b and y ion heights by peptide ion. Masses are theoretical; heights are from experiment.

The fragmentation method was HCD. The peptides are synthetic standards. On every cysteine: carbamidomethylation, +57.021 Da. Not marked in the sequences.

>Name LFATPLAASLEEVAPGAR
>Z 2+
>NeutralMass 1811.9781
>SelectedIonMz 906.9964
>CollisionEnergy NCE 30
| m/z | height | label |
| ----- | ----- | ----- |
| 175.119 | 66 | y1 |
| 261.160 | 363 | b2 |
| 332.197 | 244 | b3 |
| 400.230 | 281 | y4 |
| 433.245 | 157 | b4 |
| 471.267 | 155 | y5 |
| 570.336 | 61 | y6 |
| 690.878 | 320 | y14^2 |
| 699.378 | 116 | y7 |
| 714.419 | 33 | b7 |
| 741.402 | 88 | y15^2 |
| 828.421 | 209 | y8 |
| 941.505 | 143 | y9 |
| 1028.537 | 340 | y10 |
| 1099.574 | 332 | y11 |
| 1170.611 | 291 | y12 |
| 1283.695 | 100 | y13 |
| 1380.748 | 999 | y14 |
| 1481.796 | 80 | y15 |
| 1552.833 | 84 | y16 |

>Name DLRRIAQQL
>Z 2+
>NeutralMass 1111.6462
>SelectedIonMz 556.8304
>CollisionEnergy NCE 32
| m/z | height | label |
| ----- | ----- | ----- |
| 132.102 | 19 | y1 |
| 229.118 | 8 | b2 |
| 260.160 | 25 | y2 |
| 271.164 | 10 | b4^2 |
| 327.706 | 4 | b5^2 |
| 363.224 | 19 | b6^2 |
| 385.219 | 11 | b3 |
| 388.219 | 4 | y3 |
| 427.254 | 46 | b7^2 |
| 442.775 | 197 | y7^2 |
| 491.283 | 51 | b8^2 |
| 499.317 | 999 | y8^2 |
| 541.320 | 8 | b4 |
| 654.405 | 4 | b5 |
| 725.442 | 5 | b6 |
| 728.441 | 19 | y6 |
| 853.500 | 6 | b7 |

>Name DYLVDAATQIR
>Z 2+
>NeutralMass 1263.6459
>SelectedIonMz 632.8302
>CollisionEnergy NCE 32
| m/z | height | label |
| ----- | ----- | ----- |
| 175.119 | 98 | y1 |
| 279.098 | 898 | b2 |
| 288.203 | 51 | y2 |
| 392.182 | 391 | b3 |
| 416.262 | 54 | y3 |
| 491.250 | 34 | b4 |
| 493.785 | 3 | y9^2 |
| 517.309 | 159 | y4 |
| 588.346 | 225 | y5 |
| 606.277 | 7 | b5 |
| 659.383 | 387 | y6 |
| 677.314 | 8 | b6 |
| 748.351 | 5 | b7 |
| 774.410 | 999 | y7 |
| 873.479 | 616 | y8 |
| 986.563 | 166 | y9 |